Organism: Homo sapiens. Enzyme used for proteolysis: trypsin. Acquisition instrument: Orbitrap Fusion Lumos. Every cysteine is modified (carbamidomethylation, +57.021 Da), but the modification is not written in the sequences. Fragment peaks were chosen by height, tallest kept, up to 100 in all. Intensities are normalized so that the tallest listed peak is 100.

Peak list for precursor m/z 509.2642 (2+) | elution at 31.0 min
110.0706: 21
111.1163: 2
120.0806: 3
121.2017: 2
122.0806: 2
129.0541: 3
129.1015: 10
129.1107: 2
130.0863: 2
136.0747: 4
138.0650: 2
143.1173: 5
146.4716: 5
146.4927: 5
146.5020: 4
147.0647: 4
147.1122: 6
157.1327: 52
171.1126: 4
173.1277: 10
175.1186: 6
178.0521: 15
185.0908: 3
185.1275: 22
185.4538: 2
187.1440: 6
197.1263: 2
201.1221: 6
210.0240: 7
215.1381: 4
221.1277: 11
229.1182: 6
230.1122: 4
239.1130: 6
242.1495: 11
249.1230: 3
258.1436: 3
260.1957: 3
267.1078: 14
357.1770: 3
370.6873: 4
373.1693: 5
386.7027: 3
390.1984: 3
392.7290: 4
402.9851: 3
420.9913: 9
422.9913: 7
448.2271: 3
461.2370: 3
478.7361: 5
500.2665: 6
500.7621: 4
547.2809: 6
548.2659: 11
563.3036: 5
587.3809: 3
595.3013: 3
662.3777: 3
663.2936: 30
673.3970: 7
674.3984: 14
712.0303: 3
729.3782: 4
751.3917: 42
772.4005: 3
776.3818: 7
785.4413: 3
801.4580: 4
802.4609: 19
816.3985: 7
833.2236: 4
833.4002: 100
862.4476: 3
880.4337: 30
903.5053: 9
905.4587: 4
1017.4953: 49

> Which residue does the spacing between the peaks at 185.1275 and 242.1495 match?
gap=57.0220; residue=glycine (G); residue mass=57.0215

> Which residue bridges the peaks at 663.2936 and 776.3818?
That is a gap of 113.0882, so it matches leucine or isoleucine (L/I) (residue mass 113.0841).

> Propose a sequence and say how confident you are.
ALGLDSANEK - very high

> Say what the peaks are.
129.1015 y1-H2O; 130.0863 y1-NH3; 147.1122 y1; 157.1327 a2; 185.1275 b2; 242.1495 b3; 258.1436 y2-H2O; 373.1693 y3-NH3; 390.1984 y3; 461.2370 y4; 548.2659 y5; 663.2936 y6; 776.3818 y7; 833.4002 y8